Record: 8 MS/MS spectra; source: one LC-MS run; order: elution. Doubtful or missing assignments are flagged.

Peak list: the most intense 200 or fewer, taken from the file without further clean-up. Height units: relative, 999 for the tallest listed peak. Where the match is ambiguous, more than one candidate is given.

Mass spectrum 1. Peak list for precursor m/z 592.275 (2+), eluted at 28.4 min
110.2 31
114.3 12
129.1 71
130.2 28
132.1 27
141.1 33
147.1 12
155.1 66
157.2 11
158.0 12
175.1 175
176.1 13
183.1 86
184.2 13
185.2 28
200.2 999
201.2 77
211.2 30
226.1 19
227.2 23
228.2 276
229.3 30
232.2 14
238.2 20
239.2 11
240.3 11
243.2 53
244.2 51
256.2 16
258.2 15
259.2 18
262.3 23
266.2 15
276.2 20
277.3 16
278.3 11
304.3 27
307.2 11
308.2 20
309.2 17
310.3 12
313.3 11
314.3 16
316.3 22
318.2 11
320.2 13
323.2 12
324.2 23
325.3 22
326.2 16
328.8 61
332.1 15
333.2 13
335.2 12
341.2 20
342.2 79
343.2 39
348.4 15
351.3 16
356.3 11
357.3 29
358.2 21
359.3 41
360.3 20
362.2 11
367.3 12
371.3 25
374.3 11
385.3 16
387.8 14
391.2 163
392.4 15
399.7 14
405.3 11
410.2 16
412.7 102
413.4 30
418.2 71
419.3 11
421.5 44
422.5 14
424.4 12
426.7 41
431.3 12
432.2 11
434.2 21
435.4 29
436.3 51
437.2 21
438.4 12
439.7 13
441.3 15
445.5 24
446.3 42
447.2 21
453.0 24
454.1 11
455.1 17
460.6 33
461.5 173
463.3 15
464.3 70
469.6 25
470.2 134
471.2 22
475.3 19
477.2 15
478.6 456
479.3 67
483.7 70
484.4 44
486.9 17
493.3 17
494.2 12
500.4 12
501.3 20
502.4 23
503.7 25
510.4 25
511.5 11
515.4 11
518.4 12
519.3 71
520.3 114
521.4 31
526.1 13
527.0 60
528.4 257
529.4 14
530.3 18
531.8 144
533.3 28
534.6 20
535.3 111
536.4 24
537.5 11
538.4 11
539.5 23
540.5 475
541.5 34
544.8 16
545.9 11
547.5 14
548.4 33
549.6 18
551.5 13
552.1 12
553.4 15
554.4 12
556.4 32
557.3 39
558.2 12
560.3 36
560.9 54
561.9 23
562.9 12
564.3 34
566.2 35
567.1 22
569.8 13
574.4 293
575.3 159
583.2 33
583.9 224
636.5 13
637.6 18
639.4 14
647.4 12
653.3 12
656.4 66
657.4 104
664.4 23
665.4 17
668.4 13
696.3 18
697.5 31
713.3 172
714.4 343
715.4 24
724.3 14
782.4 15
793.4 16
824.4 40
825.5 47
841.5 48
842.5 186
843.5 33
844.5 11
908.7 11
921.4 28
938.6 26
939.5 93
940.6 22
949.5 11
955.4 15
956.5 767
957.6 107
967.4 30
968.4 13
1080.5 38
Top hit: NINQGHQ[+0.9840]SER - likely, 75%; or NINQ[+0.9840]GHQSER - long shot, 20%
Assigned peaks (best match):
immonium H: 110.2
y1: 175.1
a2: 200.2
b2-17: 211.2
b2: 228.2
y2: 304.3
b3-18: 324.2
b3: 342.2
y3: 391.2
y3 iso1: 392.4
y7-18^2: 412.7
b4: 470.2
b4 iso1: 471.2
y8^2: 478.6
y4: 520.3
y4 iso1: 521.4
y9^2: 535.3
y5: 657.4
b6: 664.4
y6: 714.4
y6 iso1: 715.4
y7-18: 824.4
y7: 842.5
y7 iso1: 843.5
y8-17: 939.5
y8-17 iso1: 940.6
y8: 956.5
y8 iso1: 957.6

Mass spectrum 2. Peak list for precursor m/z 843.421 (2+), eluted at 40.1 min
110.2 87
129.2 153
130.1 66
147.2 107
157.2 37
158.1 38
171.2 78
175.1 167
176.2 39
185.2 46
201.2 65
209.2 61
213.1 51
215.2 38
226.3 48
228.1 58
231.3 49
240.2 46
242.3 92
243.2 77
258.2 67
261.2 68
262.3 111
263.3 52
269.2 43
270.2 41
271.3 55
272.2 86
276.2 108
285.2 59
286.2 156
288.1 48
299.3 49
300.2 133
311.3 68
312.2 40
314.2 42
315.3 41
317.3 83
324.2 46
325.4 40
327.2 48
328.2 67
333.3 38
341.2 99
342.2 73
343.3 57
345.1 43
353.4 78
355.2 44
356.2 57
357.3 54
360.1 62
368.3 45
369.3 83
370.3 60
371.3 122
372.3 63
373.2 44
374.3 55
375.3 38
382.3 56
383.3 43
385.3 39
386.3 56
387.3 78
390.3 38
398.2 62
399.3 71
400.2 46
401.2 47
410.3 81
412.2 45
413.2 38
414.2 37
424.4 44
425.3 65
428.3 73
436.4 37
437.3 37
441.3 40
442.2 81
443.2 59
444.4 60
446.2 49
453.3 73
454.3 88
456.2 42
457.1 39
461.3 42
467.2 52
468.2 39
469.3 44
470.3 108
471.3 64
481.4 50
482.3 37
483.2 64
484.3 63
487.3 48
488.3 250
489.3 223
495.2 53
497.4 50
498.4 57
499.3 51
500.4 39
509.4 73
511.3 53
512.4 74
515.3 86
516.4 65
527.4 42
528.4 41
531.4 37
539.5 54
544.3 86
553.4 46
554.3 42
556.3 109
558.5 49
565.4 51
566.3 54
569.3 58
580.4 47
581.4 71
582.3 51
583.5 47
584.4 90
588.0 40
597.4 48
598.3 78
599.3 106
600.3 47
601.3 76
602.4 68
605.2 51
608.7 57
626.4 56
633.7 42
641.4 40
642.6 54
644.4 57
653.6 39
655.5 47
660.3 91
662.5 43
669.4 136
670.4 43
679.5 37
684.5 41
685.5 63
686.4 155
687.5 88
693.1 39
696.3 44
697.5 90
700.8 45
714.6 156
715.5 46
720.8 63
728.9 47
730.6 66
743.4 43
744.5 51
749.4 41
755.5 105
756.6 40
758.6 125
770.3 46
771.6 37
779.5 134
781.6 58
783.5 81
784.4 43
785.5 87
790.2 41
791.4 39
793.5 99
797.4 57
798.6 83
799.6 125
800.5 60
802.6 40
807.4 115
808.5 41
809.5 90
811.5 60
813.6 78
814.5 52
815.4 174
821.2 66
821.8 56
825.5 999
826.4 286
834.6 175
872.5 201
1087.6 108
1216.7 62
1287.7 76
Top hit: VAN[+0.9840]LAESQPDREVEK - very likely, 95%
Molecular formula: C70H116N20O28 | Theoretical neutral mass: 1684.8268 Da | Order not fixed by the main ion series: V1-A2, P9-D10, R11-E12
Assigned peaks:
y1-18: 129.2
y1: 147.2
b2: 171.2
b3-17: 269.2
y2: 276.2
b3: 286.2
a4: 371.3
y3: 375.3
b4-17: 382.3
b4: 399.3
a5: 442.2
b5-17: 453.3
b5: 470.3
y4-17: 487.3
y9^2: 544.3
b6-18: 581.4
b6: 599.3
b6 iso1: 600.3
y5: 660.3
b7-17: 669.4
b7-17 iso1: 670.4
b7: 686.4
b7 iso1: 687.5
y13^2: 758.6
b8-17: 797.4
precursor-18^2: 834.6
y7: 872.5
y9: 1087.6
y10: 1216.7
y11: 1287.7

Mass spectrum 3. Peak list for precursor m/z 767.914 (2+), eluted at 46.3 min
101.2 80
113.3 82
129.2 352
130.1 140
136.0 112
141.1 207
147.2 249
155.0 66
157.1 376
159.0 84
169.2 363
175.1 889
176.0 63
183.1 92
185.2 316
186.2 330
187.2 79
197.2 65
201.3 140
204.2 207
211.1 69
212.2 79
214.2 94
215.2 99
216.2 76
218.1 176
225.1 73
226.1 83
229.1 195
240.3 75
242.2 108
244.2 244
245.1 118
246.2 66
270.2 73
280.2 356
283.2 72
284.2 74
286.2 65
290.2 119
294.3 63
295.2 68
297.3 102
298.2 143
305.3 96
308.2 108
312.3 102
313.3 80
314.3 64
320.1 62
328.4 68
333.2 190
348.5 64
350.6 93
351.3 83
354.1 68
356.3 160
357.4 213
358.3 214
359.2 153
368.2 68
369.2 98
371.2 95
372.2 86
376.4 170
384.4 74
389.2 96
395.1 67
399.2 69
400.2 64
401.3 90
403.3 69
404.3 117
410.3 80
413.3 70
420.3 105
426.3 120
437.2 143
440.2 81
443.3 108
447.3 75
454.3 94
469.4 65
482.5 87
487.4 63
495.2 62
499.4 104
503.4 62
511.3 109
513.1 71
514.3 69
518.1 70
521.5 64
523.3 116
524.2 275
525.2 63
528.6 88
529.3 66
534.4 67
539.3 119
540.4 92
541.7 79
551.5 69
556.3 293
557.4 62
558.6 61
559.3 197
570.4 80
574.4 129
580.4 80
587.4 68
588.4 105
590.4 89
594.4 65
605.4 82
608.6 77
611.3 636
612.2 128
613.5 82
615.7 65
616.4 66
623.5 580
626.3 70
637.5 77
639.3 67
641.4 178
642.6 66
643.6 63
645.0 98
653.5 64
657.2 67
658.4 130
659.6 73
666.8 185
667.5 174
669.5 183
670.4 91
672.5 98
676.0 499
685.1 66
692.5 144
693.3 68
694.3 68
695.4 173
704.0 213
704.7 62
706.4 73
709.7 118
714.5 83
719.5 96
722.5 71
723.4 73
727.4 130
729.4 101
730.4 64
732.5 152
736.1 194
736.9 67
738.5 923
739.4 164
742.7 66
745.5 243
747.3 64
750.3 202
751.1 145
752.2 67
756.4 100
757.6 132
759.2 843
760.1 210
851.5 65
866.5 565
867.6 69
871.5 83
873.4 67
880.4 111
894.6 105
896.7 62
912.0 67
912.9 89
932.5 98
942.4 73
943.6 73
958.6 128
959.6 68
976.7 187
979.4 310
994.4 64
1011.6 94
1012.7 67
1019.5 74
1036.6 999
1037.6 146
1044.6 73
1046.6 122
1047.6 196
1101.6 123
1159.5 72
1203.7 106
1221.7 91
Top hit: ALEK[+57.0215]GIKDVSFDR - likely, 75%
Assigned peaks:
a2 or y1-18: 157.1
y1: 175.1
b2: 185.2
a3: 286.2
y2: 290.2
y3: 437.2
b4: 499.4
y4: 524.2
y4 iso1: 525.2
b5-17: 539.3
b5: 556.3
b5 iso1: 557.4
y10^2: 611.3
y5: 623.5
b6: 669.5
b6 iso1: 670.4
y11^2: 676.0
y6: 738.5
y6 iso1: 739.4
precursor-18^2: 759.2
y7: 866.5
y7 iso1: 867.6
b8-18: 894.6
y8: 979.4
b9: 1011.6
b9 iso1: 1012.7
y9-17: 1019.5
y9: 1036.6
y9 iso1: 1037.6
y10: 1221.7

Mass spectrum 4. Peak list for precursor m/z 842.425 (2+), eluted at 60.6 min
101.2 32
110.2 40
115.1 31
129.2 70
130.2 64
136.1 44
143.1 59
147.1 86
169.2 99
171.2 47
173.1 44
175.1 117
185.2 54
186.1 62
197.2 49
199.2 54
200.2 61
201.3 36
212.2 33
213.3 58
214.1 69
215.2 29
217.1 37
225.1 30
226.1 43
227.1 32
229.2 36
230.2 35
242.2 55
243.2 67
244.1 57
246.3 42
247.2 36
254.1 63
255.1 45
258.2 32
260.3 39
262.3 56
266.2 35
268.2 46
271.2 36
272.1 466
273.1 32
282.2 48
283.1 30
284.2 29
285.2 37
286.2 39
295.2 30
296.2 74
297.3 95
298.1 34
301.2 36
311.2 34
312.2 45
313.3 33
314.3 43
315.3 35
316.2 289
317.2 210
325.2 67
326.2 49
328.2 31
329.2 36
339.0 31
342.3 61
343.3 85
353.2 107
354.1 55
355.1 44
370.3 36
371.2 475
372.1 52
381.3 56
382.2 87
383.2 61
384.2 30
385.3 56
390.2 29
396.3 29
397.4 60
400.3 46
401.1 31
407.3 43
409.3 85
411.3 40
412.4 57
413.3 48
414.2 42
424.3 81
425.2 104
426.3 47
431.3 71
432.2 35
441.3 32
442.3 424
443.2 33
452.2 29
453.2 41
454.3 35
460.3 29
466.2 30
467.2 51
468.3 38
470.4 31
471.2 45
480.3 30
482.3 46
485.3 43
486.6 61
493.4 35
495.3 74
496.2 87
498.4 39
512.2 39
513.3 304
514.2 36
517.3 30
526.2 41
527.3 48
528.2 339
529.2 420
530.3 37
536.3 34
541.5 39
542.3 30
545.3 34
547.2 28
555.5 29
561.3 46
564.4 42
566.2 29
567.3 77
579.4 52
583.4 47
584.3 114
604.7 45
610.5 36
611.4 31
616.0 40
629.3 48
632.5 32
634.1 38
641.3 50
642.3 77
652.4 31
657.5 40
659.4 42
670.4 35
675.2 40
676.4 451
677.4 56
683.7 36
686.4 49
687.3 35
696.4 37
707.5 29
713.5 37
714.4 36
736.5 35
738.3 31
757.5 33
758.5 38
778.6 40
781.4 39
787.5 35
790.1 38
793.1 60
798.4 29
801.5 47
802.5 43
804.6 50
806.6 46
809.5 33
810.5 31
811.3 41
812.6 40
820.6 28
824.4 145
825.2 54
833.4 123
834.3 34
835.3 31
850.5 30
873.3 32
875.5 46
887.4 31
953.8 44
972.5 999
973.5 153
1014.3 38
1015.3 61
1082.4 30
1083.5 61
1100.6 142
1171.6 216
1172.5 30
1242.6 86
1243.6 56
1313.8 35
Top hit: [+42.0106]-DNVAAAQPAQPGLFSR - likely, 65%
Assigned peaks:
y1: 175.1
b2: 272.1
a3: 343.3
b3-18: 353.2
b3: 371.2
b3 iso1: 372.1
y3: 409.3
b4-18: 424.3
b4-17: 425.2
b4: 442.3
b4 iso1: 443.2
b5-17: 496.2
b5: 513.3
b5 iso1: 514.2
y5-18: 561.3
b6-18: 566.2
b6-17: 567.3
y5: 579.4
b6: 584.3
y6: 676.4
y6 iso1: 677.4
b8: 809.5
precursor-18^2: 833.4
y8: 875.5
y9: 972.5
y9 iso1: 973.5
y10: 1100.6
y11: 1171.6
y11 iso1: 1172.5
y12: 1242.6
y12 iso1: 1243.6

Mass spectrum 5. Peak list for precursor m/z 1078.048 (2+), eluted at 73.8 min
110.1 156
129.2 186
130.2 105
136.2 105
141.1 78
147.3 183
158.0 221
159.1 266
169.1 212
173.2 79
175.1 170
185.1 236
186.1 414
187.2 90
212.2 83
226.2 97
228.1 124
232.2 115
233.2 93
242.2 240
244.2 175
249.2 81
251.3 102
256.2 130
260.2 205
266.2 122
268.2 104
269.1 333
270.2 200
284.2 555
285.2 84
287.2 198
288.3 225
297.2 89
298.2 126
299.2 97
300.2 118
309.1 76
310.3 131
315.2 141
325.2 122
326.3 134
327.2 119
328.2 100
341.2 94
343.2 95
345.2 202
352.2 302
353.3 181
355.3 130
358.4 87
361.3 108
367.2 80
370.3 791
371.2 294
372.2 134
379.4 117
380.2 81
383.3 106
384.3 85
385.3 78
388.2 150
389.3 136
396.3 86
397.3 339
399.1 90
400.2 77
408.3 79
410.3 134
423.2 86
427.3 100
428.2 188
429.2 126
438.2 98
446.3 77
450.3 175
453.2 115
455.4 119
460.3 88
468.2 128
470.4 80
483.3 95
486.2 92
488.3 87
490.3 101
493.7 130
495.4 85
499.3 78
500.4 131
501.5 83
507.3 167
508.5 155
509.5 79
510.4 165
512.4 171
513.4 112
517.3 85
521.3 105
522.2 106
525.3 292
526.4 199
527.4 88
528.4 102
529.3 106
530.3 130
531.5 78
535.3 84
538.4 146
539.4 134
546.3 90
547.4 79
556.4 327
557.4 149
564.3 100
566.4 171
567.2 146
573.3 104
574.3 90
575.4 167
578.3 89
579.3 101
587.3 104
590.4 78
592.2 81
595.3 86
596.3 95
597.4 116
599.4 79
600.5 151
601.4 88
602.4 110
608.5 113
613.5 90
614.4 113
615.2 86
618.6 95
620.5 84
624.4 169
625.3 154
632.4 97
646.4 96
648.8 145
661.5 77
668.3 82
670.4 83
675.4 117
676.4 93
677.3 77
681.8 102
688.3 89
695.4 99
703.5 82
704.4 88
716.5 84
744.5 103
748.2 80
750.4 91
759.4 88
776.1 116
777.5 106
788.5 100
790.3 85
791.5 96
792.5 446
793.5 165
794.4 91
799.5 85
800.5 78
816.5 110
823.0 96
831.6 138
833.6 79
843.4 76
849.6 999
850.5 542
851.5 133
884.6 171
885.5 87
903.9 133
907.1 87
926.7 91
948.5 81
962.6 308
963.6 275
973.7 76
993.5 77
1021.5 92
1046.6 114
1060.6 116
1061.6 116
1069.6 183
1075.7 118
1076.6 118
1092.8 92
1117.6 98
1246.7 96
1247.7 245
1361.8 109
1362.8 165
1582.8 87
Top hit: NATTWGYNGN[+0.9840]LLGPAVQLHK - likely, 70%; or NATTWGYN[+0.9840]GNLLGPAVQLHK - long shot, 25%
Assigned peaks (best match):
immonium H: 110.1
y1-18: 129.2
y1: 147.3
a2: 158.0
immonium W: 159.1
b2-17: 169.1
b2: 186.1
y2-18: 266.2
b3-18: 269.1
y2: 284.2
b3: 287.2
b4-18: 370.3
b4: 388.2
y3: 397.3
y4-18: 507.3
y4: 525.3
a5: 546.3
b5-18: 556.4
b5-18 iso1: 557.4
b5: 574.3
b6-17: 614.4
y5: 624.4
y6: 695.4
y7: 792.5
y7 iso1: 793.5
b7: 794.4
y8: 849.6
y8 iso1: 850.5
y9: 962.6
y10: 1075.7
y12: 1247.7
y13: 1361.8

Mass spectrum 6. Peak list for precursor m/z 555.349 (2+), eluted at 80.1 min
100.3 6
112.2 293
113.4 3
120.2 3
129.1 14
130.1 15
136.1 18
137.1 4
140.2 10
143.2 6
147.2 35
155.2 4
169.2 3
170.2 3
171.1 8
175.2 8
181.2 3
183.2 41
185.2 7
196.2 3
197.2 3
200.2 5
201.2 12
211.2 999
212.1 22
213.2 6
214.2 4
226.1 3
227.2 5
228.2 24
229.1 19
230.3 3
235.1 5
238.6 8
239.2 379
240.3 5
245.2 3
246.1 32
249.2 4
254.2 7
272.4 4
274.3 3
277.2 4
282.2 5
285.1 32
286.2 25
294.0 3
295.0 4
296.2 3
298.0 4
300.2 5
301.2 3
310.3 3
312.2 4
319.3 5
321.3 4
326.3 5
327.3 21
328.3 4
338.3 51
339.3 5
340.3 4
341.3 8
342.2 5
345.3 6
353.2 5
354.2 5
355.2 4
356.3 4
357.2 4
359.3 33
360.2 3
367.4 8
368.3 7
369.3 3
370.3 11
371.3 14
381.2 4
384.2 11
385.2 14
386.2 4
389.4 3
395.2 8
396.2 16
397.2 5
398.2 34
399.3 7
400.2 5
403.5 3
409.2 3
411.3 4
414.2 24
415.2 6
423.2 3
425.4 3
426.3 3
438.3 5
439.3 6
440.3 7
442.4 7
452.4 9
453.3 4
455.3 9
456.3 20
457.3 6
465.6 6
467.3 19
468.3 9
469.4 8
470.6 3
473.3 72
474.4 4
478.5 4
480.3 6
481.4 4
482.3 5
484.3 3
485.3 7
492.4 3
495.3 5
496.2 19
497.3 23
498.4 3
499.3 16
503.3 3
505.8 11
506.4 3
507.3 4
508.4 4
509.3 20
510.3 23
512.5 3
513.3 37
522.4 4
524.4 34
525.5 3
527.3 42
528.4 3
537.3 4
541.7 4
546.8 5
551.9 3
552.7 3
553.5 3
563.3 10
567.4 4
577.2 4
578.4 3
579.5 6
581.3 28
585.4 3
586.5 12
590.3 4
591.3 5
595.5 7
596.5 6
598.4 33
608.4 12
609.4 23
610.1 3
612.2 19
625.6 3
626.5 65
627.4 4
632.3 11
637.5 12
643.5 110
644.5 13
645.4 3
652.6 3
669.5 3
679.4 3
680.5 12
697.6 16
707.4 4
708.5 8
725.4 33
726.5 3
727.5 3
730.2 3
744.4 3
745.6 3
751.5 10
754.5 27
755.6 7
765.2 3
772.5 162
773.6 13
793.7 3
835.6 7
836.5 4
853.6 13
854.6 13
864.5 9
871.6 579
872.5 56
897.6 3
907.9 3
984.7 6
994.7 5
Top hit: [+26.0157]-VIVEGINLVK - likely, 80%
Assigned peaks:
y1: 147.2
a2: 211.2
y2-18: 228.2
b2: 239.2
y2: 246.1
b3: 338.3
y3: 359.3
y3 iso1: 360.2
y4: 473.3
y4 iso1: 474.4
b5: 524.4
b5 iso1: 525.5
a6: 609.4
y6-17: 626.5
y6-17 iso1: 627.4
y6: 643.5
y6 iso1: 644.5
y7-18: 754.5
y7-18 iso1: 755.6
y7: 772.5
y7 iso1: 773.6
y8: 871.6
y8 iso1: 872.5

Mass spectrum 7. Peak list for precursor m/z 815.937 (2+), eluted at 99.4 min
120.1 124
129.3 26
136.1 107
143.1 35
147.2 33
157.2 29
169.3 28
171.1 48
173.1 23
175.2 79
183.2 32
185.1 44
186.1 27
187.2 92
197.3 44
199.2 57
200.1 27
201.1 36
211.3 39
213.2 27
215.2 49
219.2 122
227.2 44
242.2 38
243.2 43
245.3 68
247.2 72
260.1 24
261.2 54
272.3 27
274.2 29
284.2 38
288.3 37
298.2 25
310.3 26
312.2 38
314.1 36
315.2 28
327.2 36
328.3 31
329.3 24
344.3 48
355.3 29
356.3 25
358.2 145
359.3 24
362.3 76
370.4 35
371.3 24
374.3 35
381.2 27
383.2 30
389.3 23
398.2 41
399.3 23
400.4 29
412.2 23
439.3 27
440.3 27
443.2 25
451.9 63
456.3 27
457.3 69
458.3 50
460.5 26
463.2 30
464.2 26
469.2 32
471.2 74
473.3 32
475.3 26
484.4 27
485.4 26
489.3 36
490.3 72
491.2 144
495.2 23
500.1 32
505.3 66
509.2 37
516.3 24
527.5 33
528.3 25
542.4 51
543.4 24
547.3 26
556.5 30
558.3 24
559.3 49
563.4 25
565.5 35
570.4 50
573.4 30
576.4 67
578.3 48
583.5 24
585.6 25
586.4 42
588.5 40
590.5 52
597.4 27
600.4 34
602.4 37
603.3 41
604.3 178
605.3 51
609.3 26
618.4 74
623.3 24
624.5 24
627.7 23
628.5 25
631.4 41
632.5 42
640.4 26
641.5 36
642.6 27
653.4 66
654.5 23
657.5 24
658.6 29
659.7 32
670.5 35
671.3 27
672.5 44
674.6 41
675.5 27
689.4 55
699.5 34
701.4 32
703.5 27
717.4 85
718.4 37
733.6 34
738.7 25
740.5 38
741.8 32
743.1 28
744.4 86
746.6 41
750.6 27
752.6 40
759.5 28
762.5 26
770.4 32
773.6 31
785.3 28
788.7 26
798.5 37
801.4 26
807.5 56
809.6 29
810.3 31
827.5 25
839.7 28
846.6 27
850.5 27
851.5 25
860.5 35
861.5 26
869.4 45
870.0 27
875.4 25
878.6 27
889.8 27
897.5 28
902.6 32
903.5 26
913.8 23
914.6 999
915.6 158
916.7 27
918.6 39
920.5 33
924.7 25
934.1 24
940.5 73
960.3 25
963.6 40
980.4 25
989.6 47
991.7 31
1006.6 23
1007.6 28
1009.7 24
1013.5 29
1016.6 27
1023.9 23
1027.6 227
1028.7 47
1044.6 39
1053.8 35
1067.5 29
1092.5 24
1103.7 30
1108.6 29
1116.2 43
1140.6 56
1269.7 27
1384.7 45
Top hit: FVN[+0.9840]ELLPVIDSLDR - near certain, 99%
Molecular formula: C74H119N17O24 | Theoretical neutral mass: 1629.8614 Da | Order not fixed by the main ion series: F1-V2, P7-D10, S11-D13
Assigned peaks:
y1: 175.2
a2: 219.2
b2: 247.2
b3-18: 344.3
b3: 362.3
y4: 490.3
b4: 491.2
a5: 576.4
b5: 604.3
a6: 689.4
b6-18: 699.5
b6: 717.4
y8: 914.6
y8 iso1: 915.6
y9: 1027.6
y9 iso1: 1028.7
y11: 1269.7

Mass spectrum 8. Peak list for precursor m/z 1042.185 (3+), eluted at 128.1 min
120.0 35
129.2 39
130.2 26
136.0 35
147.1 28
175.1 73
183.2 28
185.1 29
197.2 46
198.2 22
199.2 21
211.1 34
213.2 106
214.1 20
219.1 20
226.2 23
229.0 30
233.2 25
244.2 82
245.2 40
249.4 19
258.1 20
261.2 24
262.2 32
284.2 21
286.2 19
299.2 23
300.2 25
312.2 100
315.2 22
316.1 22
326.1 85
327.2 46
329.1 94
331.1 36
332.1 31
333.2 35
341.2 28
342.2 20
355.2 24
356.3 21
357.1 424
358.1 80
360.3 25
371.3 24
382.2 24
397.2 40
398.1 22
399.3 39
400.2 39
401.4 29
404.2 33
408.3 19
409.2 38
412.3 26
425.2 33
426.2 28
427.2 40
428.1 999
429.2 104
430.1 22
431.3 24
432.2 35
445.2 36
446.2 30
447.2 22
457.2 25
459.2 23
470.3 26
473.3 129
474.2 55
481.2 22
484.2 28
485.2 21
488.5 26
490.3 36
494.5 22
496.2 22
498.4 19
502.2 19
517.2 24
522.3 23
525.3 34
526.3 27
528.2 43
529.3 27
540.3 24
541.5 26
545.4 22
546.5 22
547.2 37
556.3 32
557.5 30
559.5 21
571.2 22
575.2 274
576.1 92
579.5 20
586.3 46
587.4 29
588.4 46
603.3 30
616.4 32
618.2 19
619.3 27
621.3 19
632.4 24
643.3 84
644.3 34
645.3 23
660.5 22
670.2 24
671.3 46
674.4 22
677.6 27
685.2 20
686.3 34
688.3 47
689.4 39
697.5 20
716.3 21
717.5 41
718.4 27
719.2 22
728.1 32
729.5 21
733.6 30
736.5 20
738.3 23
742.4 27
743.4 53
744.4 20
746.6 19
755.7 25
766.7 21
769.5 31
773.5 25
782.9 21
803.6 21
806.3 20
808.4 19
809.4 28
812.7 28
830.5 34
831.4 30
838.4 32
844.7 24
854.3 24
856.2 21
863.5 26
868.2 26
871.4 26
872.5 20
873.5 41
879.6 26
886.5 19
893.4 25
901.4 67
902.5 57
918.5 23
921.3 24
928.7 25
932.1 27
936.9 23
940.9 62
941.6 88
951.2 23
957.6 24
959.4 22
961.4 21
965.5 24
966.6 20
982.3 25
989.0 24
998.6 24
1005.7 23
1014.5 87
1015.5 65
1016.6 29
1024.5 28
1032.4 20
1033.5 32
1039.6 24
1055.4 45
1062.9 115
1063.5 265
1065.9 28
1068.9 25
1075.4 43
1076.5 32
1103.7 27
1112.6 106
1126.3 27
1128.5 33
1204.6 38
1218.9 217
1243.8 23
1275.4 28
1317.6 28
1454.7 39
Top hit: unidentified

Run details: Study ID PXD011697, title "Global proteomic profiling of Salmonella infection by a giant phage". Recorded for this sample: organism: Salmonella enterica serovar Typhimurium; material: cells; medium: M9CA medium with glucose. Cleaved with trypsin. Data were collected on Orbitrap Fusion Lumos. Low-resolution MS/MS; allow 0.5 m/z on fragment masses.